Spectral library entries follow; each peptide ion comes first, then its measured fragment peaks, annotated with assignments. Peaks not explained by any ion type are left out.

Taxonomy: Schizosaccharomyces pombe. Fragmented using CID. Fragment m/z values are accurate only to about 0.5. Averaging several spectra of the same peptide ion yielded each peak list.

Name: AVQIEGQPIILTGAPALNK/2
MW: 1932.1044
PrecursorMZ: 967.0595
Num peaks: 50
374.30 35 y3
412.20 36 b4
523.30 32 b5-H2O
541.30 100 b5
542.40 444 y5
543.40 64 y5+i
598.40 60 b6
613.40 66 y6
670.40 250 y7
671.50 54 y7+i
708.50 86 b7-H2O
726.40 308 b7
727.40 61 b7+i
771.50 344 y8
772.50 68 y8+i
817.90 62 y16²⁺
866.60 34 y9-H2O
867.40 36 y9-NH3
882.20 82 y17²⁺
884.50 427 y9
885.50 114 y9+i
918.40 39 b9-H2O
936.50 175 b9
937.50 55 b9+i
997.60 201 y10
998.60 64 y10+i
1049.60 280 b10
1050.60 94 b10+i
1110.80 34 y11
1162.60 202 b11
1163.70 90 b11+i
1189.80 45 y12-H2O
1207.70 999 y12
1208.80 374 y12+i
1245.70 42 b12-H2O
1246.50 37 b12-H2O+i
1263.70 196 b12
1264.70 75 b12+i
1320.60 51 b13
1335.80 90 y13
1336.80 44 y13+i
1373.70 67 b14-H2O
1391.70 479 b14
1521.80 95 y15
1522.90 51 y15+i
1559.80 47 b16
1634.80 34 y16
1672.90 95 b17
1674.00 60 b17+i
1786.90 46 b18
How sure: 0.99

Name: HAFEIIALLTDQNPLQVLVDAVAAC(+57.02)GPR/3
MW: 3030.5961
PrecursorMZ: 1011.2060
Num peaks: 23
329.20 101 y3
489.20 173 y4
560.30 378 y5
631.20 368 y6
711.30 43 b6
730.40 133 y7
895.50 68 b8
916.50 233 y9
917.50 14 y9+i
952.60 130 b17²⁺
1107.20 203 b20-H2O²⁺
1142.70 133 b21-H2O²⁺
1152.00 148 b21²⁺ or y22-H2O²⁺
1192.20 173 b22-H2O²⁺
1201.20 466 b22²⁺
1224.60 73 b11
1227.70 317 y12
1236.80 766 b23²⁺
1263.20 119 b24-H2O²⁺
1272.40 486 b24²⁺
1343.10 132 b25-H2O²⁺
1351.90 999 b25²⁺
1380.80 215 b26²⁺
How sure: 0.99

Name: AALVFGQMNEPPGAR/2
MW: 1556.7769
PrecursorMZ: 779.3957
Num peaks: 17
355.00 32 b4
497.30 999 y5
498.20 77 y5+i
502.20 67 b5
559.40 24 b6
626.40 91 y6
740.30 124 y7
818.40 59 b8
871.40 101 y8
1033.40 33 a10
1043.40 63 b10-H2O
1044.20 181 b10-NH3
1056.30 190 y10
1057.50 32 y10+i
1061.20 857 b10
1186.40 30 y11-NH3
1203.40 159 y11
How sure: 0.99

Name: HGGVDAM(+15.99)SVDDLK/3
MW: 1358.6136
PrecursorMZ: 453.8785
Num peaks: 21
242.20 47 y2-H2O
260.20 493 y2
333.80 234 b7-H2O²⁺
338.70 62 y6²⁺
342.60 401 b7²⁺
403.40 308 y7-H2O²⁺
412.50 308 y7²⁺
426.70 802 b9-H2O²⁺
466.30 335 b5
467.30 57 b5+i
490.30 292 y4
491.40 44 y4+i
537.30 432 b6
538.40 73 b6+i
541.80 999 b11-H2O²⁺
589.40 163 y5
590.40 48 y5+i
607.30 139 b12²⁺
676.30 489 y6
677.40 120 y6+i
684.30 81 b7
How sure: 0.99

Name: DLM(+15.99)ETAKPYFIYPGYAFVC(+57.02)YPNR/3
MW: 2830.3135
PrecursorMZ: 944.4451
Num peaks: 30
386.30 173 y3
549.40 485 y4
649.30 134 a6
663.50 248 b11²⁺
672.40 914 y11²⁺
709.30 611 y5
710.40 152 y5+i
745.00 209 b12²⁺
754.00 245 y12²⁺
808.40 345 y6
809.60 155 y6+i
903.50 364 b15²⁺
930.00 160 b16-H2O²⁺
955.40 182 y7
1012.60 331 b17²⁺
1026.40 382 y8
1027.50 135 y8+i
1053.20 121 b18-H2O²⁺
1062.30 813 b18²⁺
1113.40 147 y18²⁺
1142.20 973 b19²⁺
1223.60 999 b20²⁺
1246.50 140 y10
1325.70 310 b11
1326.60 177 b11+i
1329.20 211 b22²⁺
1343.50 558 y11
1344.50 264 y11+i
1488.70 613 b12
1489.60 273 b12+i
How sure: 0.99